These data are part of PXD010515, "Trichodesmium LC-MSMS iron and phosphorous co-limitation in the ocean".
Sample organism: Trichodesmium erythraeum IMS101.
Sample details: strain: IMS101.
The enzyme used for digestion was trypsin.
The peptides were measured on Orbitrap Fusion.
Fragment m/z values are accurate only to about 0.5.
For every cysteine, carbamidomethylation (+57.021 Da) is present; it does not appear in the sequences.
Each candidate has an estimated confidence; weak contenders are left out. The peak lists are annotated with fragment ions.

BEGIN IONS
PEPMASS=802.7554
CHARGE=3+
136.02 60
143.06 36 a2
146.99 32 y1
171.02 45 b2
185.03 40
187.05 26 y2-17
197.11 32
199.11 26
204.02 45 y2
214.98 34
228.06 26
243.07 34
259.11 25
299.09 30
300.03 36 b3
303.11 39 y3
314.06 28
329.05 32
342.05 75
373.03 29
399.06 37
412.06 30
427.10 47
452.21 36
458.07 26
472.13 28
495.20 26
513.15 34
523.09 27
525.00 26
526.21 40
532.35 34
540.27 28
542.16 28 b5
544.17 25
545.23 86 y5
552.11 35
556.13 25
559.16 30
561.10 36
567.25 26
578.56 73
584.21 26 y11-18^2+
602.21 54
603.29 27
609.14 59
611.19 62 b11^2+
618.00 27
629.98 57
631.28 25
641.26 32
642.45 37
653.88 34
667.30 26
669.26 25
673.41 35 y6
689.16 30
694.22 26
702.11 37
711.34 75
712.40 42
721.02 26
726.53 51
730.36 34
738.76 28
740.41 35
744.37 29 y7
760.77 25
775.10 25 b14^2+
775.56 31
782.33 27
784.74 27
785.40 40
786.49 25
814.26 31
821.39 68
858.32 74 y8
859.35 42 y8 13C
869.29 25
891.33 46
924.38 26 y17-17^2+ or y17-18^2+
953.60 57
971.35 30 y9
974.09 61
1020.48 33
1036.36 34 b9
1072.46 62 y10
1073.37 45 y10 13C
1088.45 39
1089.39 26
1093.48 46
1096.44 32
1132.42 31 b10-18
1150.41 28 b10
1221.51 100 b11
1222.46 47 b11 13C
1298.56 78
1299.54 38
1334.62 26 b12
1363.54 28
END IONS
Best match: GLEEIEDHLNAITLNAQLEVGK, very strong
Modified residues: none
Precursor error: +0.2 ppm
Cleavages seen: 15 of 21
Taxon: Trichodesmium erythraeum
Measured neutral mass: 2405.244 Da
Stretches of unproven order: G1-L2, E4-I5, E6-L9, L18-E19